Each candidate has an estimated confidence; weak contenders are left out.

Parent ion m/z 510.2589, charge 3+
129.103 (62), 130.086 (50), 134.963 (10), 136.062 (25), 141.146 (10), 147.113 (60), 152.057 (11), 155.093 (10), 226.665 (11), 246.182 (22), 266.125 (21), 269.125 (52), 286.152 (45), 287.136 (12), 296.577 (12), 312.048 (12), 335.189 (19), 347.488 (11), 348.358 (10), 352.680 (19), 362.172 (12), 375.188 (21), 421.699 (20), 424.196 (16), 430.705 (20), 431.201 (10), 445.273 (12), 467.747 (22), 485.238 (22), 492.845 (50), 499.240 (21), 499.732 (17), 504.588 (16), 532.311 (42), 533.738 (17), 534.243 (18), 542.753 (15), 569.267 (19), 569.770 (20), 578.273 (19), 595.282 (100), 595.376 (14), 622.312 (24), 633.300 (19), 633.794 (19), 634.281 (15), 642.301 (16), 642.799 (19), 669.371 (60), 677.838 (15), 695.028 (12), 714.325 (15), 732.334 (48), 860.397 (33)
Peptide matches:
1. ERPPDHQHSAQVK (0.99)
Modified residues: none
Elemental formula: C64H101N23O21
Calculated monoisotopic mass: 1527.7542 Da
Error: +0.4 ppm
Share of listed intensity explained: 75%
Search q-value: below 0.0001
Protein: Extended synaptotagmin-2 (ESYT2, A0FGR8)
Protein positions: 661-673
Measured neutral mass: 1527.755 Da
Interpreted peaks:
  595.28 b_5
  129.10 y_1-18
  147.11 y_1
  669.37 y_6
  269.13 b_2-17
  130.09 y_1-17
  732.33 b_6
  286.15 b_2
  532.31 y_5
  860.40 b_7
  622.31 y_11^2
  246.18 y_2
  467.75 y_8^2
  266.13 int. HQ
  499.24 b_8^2
  421.70 b_7-18^2
  430.71 b_7^2
  569.77 b_10-18^2 iso1
  578.27 b_10^2
  633.79 b_11-17^2
  335.19 y_6^2
  633.30 b_11-18^2
  642.80 b_11^2 iso1
  569.27 b_10-18^2
  534.24 b_9-17^2
  533.74 b_9-18^2
  504.59 parent-17^3
  642.30 b_11^2
  424.20 int. QHSA
  714.33 b_6-18
  542.75 b_9^2
  445.27 y_4
  287.14 int. SAQ

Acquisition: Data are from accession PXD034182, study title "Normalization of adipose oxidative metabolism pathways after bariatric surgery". Derived from Homo sapiens. Recorded for this sample: material: subcutaneous abdominal adipose tissue; clinical group: morbid obesity; time: baseline (at surgery). The peptides come from proteins digested with trypsin. Note that the data were acquired on Q Exactive HF with HCD fragmentation.